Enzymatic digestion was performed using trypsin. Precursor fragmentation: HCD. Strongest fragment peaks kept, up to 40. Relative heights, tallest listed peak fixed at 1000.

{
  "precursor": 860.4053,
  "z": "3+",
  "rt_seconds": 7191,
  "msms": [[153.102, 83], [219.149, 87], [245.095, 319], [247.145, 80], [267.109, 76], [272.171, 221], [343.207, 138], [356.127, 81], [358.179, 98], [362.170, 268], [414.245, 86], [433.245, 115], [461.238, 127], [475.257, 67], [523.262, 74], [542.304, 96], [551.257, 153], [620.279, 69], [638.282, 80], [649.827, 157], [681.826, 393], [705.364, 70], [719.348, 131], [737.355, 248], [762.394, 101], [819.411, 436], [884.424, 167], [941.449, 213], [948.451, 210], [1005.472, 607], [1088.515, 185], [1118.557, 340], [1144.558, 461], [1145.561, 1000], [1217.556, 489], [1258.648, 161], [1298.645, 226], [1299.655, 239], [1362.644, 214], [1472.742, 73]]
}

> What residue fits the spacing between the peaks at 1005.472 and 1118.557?
The gap equals 113.085 and corresponds to leucine or isoleucine (L/I), which has a residue mass of 113.084.

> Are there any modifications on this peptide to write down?
Yep: oxidation on M13.

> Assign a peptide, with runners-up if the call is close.
HEGNISVFGFEPM[Oxidation]LGEGGYQAAPR (confidence 0.99)

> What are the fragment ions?
219.15 VF-CO internal
245.10 PM[Oxidation] internal
247.15 VF internal
267.11 b2
272.17 y2
343.21 y3
358.18 PM[Oxidation]L internal
414.25 y4
523.26 a5
542.30 y5
551.26 b5
620.28 b6-H2O
638.28 b6
649.83 y13-CH4SO^2
681.83 y13^2
705.36 y6
719.35 b7-H2O
737.36 b7
762.39 y7
819.41 y8
884.42 b8
941.45 b9
948.45 y9
1005.47 y10
1088.52 b10
1118.56 y11
1217.56 b11
1298.65 y13-CH4SO
1299.66 y13-CH4SO 13C
1362.64 y13

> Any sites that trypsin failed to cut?
Missed sites: 0.